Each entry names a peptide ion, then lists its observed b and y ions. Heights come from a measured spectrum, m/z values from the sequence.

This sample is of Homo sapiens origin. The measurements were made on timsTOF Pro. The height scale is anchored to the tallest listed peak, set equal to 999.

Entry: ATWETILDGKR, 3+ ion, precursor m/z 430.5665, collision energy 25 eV
[
m/z = 360.235; ab = 975; ion = y(3)
m/z = 466.264; ab = 670; ion = y(8) 2+
m/z = 475.262; ab = 853; ion = y(4)
m/z = 488.214; ab = 487; ion = b(4)
m/z = 588.346; ab = 999; ion = y(5)
m/z = 802.478; ab = 292; ion = y(7)
]

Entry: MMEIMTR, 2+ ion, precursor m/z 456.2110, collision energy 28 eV
[
m/z = 276.167; ab = 169; ion = y(2)
m/z = 392.131; ab = 229; ion = b(3)
m/z = 407.207; ab = 215; ion = y(3)
m/z = 505.215; ab = 198; ion = b(4)
m/z = 520.291; ab = 226; ion = y(4)
m/z = 649.334; ab = 999; ion = y(5)
m/z = 780.374; ab = 392; ion = y(6)
]

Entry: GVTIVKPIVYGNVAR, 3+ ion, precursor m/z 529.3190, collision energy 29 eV
[
m/z = 258.145; ab = 303; ion = b(3)
m/z = 340.180; ab = 103; ion = y(6) 2+
m/z = 345.224; ab = 198; ion = y(3)
m/z = 371.229; ab = 145; ion = b(4)
m/z = 459.267; ab = 211; ion = y(4)
m/z = 470.297; ab = 66; ion = b(5)
m/z = 494.782; ab = 624; ion = y(9) 2+
m/z = 516.289; ab = 999; ion = y(5)
m/z = 558.830; ab = 176; ion = y(10) 2+
m/z = 608.364; ab = 35; ion = y(11) 2+
m/z = 664.906; ab = 217; ion = y(12) 2+
m/z = 679.352; ab = 518; ion = y(6)
m/z = 695.445; ab = 66; ion = b(7)
m/z = 715.430; ab = 263; ion = y(13) 2+
m/z = 778.421; ab = 241; ion = y(7)
m/z = 808.529; ab = 156; ion = b(8)
m/z = 891.505; ab = 92; ion = y(8)
m/z = 907.598; ab = 99; ion = b(9)
m/z = 988.557; ab = 154; ion = y(9)
m/z = 1116.652; ab = 37; ion = y(10)
]

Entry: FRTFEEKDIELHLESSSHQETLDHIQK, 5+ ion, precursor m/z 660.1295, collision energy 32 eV
[
m/z = 304.177; ab = 480; ion = b(2)
m/z = 341.171; ab = 869; ion = b(5) 2+
m/z = 388.255; ab = 959; ion = y(3)
m/z = 405.224; ab = 639; ion = b(3)
m/z = 525.314; ab = 609; ion = y(4)
m/z = 527.254; ab = 839; ion = b(8) 2+
m/z = 552.293; ab = 969; ion = b(4)
m/z = 556.291; ab = 619; ion = y(9) 2+
m/z = 583.796; ab = 340; ion = b(9) 2+
m/z = 624.820; ab = 839; ion = y(10) 2+
m/z = 640.341; ab = 490; ion = y(5)
m/z = 648.317; ab = 190; ion = b(10) 2+
m/z = 681.336; ab = 470; ion = b(5)
m/z = 704.859; ab = 410; ion = b(11) 2+
m/z = 753.425; ab = 100; ion = y(6)
m/z = 755.368; ab = 669; ion = y(13) 2+
m/z = 773.388; ab = 999; ion = b(12) 2+
m/z = 810.378; ab = 539; ion = b(6)
m/z = 819.890; ab = 220; ion = y(14) 2+
m/z = 829.930; ab = 659; ion = b(13) 2+
m/z = 854.473; ab = 340; ion = y(7)
m/z = 876.432; ab = 699; ion = y(15) 2+
m/z = 894.452; ab = 749; ion = b(14) 2+
m/z = 983.516; ab = 460; ion = y(8)
m/z = 1111.574; ab = 250; ion = y(9)
]

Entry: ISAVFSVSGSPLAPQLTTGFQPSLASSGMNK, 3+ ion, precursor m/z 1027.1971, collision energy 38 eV
[
m/z = 261.156; ab = 915; ion = y(2)
m/z = 371.229; ab = 839; ion = b(4)
m/z = 392.196; ab = 450; ion = y(3)
m/z = 449.218; ab = 351; ion = y(4)
m/z = 496.247; ab = 458; ion = y(10) 2+
m/z = 518.297; ab = 610; ion = b(5)
m/z = 605.329; ab = 999; ion = b(6)
m/z = 623.282; ab = 503; ion = y(6)
m/z = 694.319; ab = 328; ion = y(7)
m/z = 704.398; ab = 579; ion = b(7)
m/z = 763.369; ab = 679; ion = y(15) 2+
m/z = 819.911; ab = 496; ion = y(16) 2+
m/z = 848.451; ab = 641; ion = b(9)
m/z = 894.435; ab = 328; ion = y(9)
m/z = 935.483; ab = 556; ion = b(10)
m/z = 967.986; ab = 427; ion = y(19) 2+
m/z = 991.488; ab = 748; ion = y(10)
m/z = 1032.536; ab = 671; ion = b(11)
m/z = 1073.054; ab = 725; ion = y(21) 2+
m/z = 1116.570; ab = 381; ion = y(22) 2+
m/z = 1119.546; ab = 313; ion = y(11)
m/z = 1145.081; ab = 664; ion = y(23) 2+
m/z = 1145.620; ab = 320; ion = b(12)
m/z = 1216.657; ab = 183; ion = b(13)
m/z = 1323.636; ab = 511; ion = y(13)
]

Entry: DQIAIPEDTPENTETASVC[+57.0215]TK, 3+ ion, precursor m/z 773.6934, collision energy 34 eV
[
m/z = 244.093; ab = 838; ion = b(2)
m/z = 357.177; ab = 230; ion = b(3)
m/z = 428.214; ab = 484; ion = b(4)
m/z = 541.298; ab = 684; ion = b(5)
m/z = 594.292; ab = 315; ion = y(5)
m/z = 638.351; ab = 999; ion = b(6)
m/z = 719.330; ab = 753; ion = y(13) 2+
m/z = 766.376; ab = 77; ion = y(7)
m/z = 889.891; ab = 415; ion = y(16) 2+
m/z = 946.433; ab = 484; ion = y(17) 2+
]

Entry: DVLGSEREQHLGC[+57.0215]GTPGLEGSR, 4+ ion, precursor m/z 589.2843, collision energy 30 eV
[
m/z = 215.103; ab = 999; ion = b(2)
m/z = 319.172; ab = 677; ion = y(3)
m/z = 358.190; ab = 743; ion = y(7) 2+
m/z = 448.215; ab = 842; ion = y(4)
m/z = 561.299; ab = 561; ion = y(5)
m/z = 576.276; ab = 958; ion = b(10) 2+
m/z = 601.283; ab = 636; ion = b(6)
m/z = 618.321; ab = 570; ion = y(6)
m/z = 661.328; ab = 74; ion = b(12) 2+
m/z = 715.373; ab = 462; ion = y(7)
m/z = 741.344; ab = 339; ion = b(13) 2+
m/z = 769.854; ab = 735; ion = b(14) 2+
m/z = 799.373; ab = 999; ion = y(15) 2+
m/z = 820.378; ab = 669; ion = b(15) 2+
m/z = 873.442; ab = 289; ion = y(9)
m/z = 886.427; ab = 165; ion = b(8)
m/z = 953.957; ab = 719; ion = b(18) 2+
m/z = 1014.485; ab = 545; ion = b(9)
m/z = 1033.473; ab = 413; ion = y(10)
m/z = 1151.544; ab = 429; ion = b(10)
]

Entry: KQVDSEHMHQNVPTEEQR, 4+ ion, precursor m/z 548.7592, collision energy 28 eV
[
m/z = 380.185; ab = 972; ion = y(6) 2+
m/z = 432.220; ab = 523; ion = y(3)
m/z = 546.748; ab = 503; ion = b(9) 2+
m/z = 561.263; ab = 999; ion = y(4)
m/z = 662.310; ab = 795; ion = y(5)
m/z = 667.799; ab = 965; ion = b(11) 2+
m/z = 759.363; ab = 489; ion = y(6)
m/z = 1092.489; ab = 584; ion = b(9)
]

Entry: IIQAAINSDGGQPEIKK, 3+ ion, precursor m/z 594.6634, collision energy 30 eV
[
m/z = 275.208; ab = 999; ion = y(2)
m/z = 355.234; ab = 505; ion = b(3)
m/z = 371.727; ab = 317; ion = y(6) 2+
m/z = 388.292; ab = 526; ion = y(3)
m/z = 426.271; ab = 494; ion = b(4)
m/z = 497.308; ab = 354; ion = b(5)
m/z = 529.777; ab = 559; ion = y(10) 2+
m/z = 586.799; ab = 612; ion = y(11) 2+
m/z = 614.387; ab = 430; ion = y(5)
m/z = 643.341; ab = 398; ion = y(12) 2+
m/z = 678.859; ab = 532; ion = y(13) 2+
m/z = 714.378; ab = 489; ion = y(14) 2+
m/z = 724.435; ab = 333; ion = b(7)
m/z = 778.407; ab = 585; ion = y(15) 2+
m/z = 799.467; ab = 607; ion = y(7)
m/z = 834.949; ab = 387; ion = y(16) 2+
m/z = 856.489; ab = 430; ion = y(8)
m/z = 971.516; ab = 333; ion = y(9)
m/z = 1040.537; ab = 118; ion = b(11)
m/z = 1058.548; ab = 580; ion = y(10)
m/z = 1285.675; ab = 172; ion = y(12)
]

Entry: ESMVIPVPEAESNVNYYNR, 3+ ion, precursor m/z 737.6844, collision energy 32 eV
[
m/z = 217.082; ab = 630; ion = b(2)
m/z = 348.122; ab = 697; ion = b(3)
m/z = 447.191; ab = 210; ion = b(4)
m/z = 471.725; ab = 999; ion = y(7) 2+
m/z = 560.275; ab = 420; ion = b(5)
m/z = 615.281; ab = 453; ion = y(10) 2+
m/z = 615.289; ab = 403; ion = y(4)
m/z = 657.328; ab = 672; ion = b(6)
m/z = 728.329; ab = 781; ion = y(12) 2+
m/z = 729.331; ab = 411; ion = y(5)
m/z = 826.389; ab = 672; ion = y(14) 2+
m/z = 828.400; ab = 411; ion = y(6)
m/z = 882.931; ab = 445; ion = y(15) 2+
m/z = 982.491; ab = 462; ion = b(9)
m/z = 1029.475; ab = 386; ion = y(8)
m/z = 1158.517; ab = 277; ion = y(9)
]

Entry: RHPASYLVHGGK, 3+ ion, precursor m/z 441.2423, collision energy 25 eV
[
m/z = 199.611; ab = 608; ion = y(4) 2+
m/z = 261.156; ab = 608; ion = y(3)
m/z = 275.148; ab = 515; ion = b(5) 2+
m/z = 294.167; ab = 999; ion = b(2)
m/z = 398.215; ab = 335; ion = y(4)
m/z = 413.222; ab = 658; ion = b(7) 2+
m/z = 462.257; ab = 323; ion = b(4)
m/z = 497.283; ab = 440; ion = y(5)
m/z = 514.780; ab = 459; ion = y(10) 2+
m/z = 531.286; ab = 310; ion = b(9) 2+
m/z = 549.289; ab = 527; ion = b(5)
m/z = 610.367; ab = 292; ion = y(6)
m/z = 712.353; ab = 664; ion = b(6)
m/z = 773.430; ab = 379; ion = y(7)
m/z = 825.437; ab = 620; ion = b(7)
m/z = 860.462; ab = 428; ion = y(8)
m/z = 924.505; ab = 68; ion = b(8)
m/z = 1028.552; ab = 335; ion = y(10)
]